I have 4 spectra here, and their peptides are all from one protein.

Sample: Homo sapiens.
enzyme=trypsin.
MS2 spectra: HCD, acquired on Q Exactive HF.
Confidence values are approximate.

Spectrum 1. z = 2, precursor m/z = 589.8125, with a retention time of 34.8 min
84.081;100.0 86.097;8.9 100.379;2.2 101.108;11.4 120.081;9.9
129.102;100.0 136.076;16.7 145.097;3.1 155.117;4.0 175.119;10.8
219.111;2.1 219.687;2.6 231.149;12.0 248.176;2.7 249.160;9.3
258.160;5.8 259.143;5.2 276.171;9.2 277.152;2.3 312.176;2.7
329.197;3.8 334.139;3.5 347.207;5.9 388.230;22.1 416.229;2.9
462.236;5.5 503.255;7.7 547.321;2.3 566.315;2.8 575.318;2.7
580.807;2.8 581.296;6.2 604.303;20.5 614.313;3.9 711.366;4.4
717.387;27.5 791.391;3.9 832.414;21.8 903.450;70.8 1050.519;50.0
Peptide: KFADLTDAAAR (prob. 99%)
Ions assigned: 84.081 immonium K-NH3; 903.450 y9; 1050.519 y10; 717.387 y7; 388.230 y4; 832.414 y8; 604.303 y6; 101.108 a1; 175.119 y1; 120.081 immonium F; 276.171 b2; 86.097 immonium L/I; 503.255 y5; 581.296 precursor-NH3^2+; 347.207 b3; 258.160 b2-H2O; 462.236 b4; 259.143 b2-NH3; 791.391 b7; 329.197 b3-H2O; 334.139 FAD internal; 580.807 precursor-H2O^2+; 575.318 b5; 248.176 a2; 547.321 a5; 219.111 FA internal

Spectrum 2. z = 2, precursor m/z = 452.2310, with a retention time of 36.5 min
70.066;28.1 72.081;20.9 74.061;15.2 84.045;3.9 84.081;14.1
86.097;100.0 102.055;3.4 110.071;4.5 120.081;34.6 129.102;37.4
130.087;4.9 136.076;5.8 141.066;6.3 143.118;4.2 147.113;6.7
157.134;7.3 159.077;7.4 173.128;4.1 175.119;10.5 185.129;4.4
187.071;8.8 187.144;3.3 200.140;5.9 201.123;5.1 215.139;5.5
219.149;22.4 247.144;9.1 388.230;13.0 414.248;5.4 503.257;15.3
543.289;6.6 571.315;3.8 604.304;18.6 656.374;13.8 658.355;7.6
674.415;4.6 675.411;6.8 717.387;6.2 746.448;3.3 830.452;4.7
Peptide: ADLTDAAAR (prob. 99%)
Ions assigned: 86.097 immonium L/I; 604.304 y6; 503.257 y5; 74.061 immonium T; 388.230 y4; 175.119 y1; 187.071 b2; 159.077 a2; 717.387 y7

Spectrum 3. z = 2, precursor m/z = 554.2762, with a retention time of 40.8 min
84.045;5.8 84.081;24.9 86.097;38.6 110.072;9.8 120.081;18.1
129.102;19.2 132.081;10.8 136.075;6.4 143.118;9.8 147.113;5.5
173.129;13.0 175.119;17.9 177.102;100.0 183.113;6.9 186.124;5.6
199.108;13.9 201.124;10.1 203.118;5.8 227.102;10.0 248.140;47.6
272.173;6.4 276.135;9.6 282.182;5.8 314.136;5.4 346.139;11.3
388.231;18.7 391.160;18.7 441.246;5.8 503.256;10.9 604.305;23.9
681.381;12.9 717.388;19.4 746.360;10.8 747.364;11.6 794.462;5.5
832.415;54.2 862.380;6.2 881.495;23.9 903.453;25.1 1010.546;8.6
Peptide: [+57.0215]-FADLTDAAAR (prob. 85%)
Ions assigned: 177.102 a1; 832.415 y8; 248.140 a2; 86.097 immonium L/I; 903.453 y9; 604.305 y6; 717.388 y7; 388.231 y4; 391.160 b3; 120.081 immonium F; 175.119 y1; 503.256 y5; 276.135 b2

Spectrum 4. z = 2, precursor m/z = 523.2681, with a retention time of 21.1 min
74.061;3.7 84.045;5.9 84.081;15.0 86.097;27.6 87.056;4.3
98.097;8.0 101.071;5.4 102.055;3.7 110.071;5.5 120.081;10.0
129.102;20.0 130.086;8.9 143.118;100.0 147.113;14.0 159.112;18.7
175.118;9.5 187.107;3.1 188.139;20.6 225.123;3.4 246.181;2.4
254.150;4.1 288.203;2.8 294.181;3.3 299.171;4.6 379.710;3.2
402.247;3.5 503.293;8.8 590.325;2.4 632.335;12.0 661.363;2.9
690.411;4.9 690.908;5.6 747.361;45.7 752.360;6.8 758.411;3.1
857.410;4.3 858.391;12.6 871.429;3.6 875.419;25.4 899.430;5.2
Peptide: [+57.0215]-LQDETNLR (prob. 85%)
Ions assigned: 143.118 a1; 747.361 y6; 86.097 immonium L/I; 875.419 y7; 858.391 y7-NH3; 632.335 y5; 175.118 y1; 503.293 y4; 84.045 immonium E-H2O; 101.071 immonium Q; 299.171 b2; 87.056 immonium N; 857.410 y7-H2O; 102.055 immonium E; 74.061 immonium T; 402.247 y3; 288.203 y2

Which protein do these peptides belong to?
Glial fibrillary acidic protein (GFAP, P14136).

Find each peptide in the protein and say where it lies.
LQDETNLR (155-162), KFADLTDAAAR (260-270), FADLTDAAAR (261-270), ADLTDAAAR (262-270).

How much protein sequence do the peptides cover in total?
The sequence coverage is 19 of 432 residues, equal to 4%.